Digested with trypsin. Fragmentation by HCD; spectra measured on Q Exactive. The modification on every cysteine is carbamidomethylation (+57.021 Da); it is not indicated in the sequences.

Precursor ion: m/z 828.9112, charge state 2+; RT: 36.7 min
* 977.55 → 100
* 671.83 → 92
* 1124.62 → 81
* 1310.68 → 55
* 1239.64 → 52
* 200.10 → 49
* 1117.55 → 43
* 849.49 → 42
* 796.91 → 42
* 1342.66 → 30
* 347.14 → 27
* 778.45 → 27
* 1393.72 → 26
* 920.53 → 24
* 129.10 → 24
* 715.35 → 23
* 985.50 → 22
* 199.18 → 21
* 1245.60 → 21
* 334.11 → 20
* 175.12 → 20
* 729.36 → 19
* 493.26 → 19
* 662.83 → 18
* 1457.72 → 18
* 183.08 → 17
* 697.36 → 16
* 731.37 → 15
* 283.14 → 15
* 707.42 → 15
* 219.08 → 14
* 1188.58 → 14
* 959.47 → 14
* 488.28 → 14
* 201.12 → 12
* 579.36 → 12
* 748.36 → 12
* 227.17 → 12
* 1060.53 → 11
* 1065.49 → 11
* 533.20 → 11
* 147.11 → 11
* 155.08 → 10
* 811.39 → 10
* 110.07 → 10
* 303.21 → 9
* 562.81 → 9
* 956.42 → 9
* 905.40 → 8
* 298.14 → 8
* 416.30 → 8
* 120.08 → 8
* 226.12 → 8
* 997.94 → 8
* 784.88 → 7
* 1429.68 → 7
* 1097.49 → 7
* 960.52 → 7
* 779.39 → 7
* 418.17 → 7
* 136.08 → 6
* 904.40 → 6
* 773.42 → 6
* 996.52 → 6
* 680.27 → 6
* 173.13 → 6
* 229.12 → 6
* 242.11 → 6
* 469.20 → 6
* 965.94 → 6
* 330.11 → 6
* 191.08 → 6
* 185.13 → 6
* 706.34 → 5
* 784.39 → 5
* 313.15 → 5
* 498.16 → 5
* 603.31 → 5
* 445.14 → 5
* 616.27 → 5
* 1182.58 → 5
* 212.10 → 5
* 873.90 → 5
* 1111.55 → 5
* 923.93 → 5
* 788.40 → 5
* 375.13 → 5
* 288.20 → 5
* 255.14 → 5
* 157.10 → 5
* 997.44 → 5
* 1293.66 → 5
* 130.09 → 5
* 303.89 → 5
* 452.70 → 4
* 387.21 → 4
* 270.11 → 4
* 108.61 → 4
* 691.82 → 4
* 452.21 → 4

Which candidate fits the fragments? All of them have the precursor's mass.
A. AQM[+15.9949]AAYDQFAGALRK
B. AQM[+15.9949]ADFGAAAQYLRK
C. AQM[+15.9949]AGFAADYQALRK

The peptide is AQM[+15.9949]ADFGAAAQYLRK (B). Matched fragment ions of the b and y series: 10 for A, 20 for B and 11 for C.

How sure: 99%
Fragment ions:
| m/z | ion |
|---|---|
| 147.11 | y1 |
| 303.21 | y2 |
| 416.30 | y3 |
| 579.36 | y4 |
| 707.42 | y5 |
| 778.45 | y6 |
| 849.49 | y7 |
| 920.53 | y8 |
| 977.55 | y9 |
| 1124.62 | y10 |
| 562.81 | y10++ |
| 1239.64 | y11 |
| 1310.68 | y12 |
| 1457.72 | y13 |
| 729.36 | y13++ |
| 200.10 | b2 |
| 347.14 | b3 |
| 418.17 | b4 |
| 533.20 | b5 |
| 680.27 | b6 |
| 129.10 | y1-H2O |
| 130.09 | y1-NH3 |
| 960.52 | y9-NH3 |
| 1293.66 | y12-NH3 |
| 1393.72 | y13-CH4SO |
| 697.36 | y13-CH4SO++ |
| 784.39 | y14-H2O++ |
| 784.88 | y14-NH3++ |
| 183.08 | b2-NH3 |
| 283.14 | b3-CH4SO |
| 330.11 | b3-NH3 |
| 469.20 | b5-CH4SO |
| 616.27 | b6-CH4SO |
| 796.91 | prec-CH4SO++ |
| 191.08 | int M[+15.9949]A-CO |
| 219.08 | int M[+15.9949]A |
| 334.11 | int M[+15.9949]AD |
| 120.08 | immonium F |
| 136.08 | immonium Y |